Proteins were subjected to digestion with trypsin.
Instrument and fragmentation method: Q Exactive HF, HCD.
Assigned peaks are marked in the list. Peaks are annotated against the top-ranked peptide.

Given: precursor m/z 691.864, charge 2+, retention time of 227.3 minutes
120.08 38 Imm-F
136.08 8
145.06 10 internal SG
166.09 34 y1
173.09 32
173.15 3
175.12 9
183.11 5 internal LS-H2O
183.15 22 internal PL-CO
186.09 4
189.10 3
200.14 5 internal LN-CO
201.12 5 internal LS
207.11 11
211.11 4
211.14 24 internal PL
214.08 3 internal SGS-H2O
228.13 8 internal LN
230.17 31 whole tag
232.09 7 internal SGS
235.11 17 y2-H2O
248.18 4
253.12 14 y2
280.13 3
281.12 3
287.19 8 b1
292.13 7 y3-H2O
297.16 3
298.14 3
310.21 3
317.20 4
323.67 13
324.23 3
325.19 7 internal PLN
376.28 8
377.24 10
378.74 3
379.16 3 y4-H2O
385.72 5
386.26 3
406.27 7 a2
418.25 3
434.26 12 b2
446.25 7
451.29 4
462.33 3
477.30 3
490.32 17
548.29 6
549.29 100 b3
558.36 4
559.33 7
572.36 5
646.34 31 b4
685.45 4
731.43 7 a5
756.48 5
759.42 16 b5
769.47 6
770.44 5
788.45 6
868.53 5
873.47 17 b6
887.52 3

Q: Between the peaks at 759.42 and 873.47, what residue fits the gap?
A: Difference 114.05, in line with asparagine (N) (residue mass 114.04).

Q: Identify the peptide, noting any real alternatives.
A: [TMT6plex]-GFDPLNLSGSF [0.99]

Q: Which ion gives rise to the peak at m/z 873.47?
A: The annotation at m/z 873.47 is b6, which stands for the first 6 residues (GFDPLN), charge 1+.

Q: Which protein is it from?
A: Light harvesting protein (EHUX00137_LOCUS22786, A0A7S3WIW7), residues 64 to 74; the same sequence is also encoded elsewhere (other genes: 1).

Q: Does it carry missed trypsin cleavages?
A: Missed sites: 0.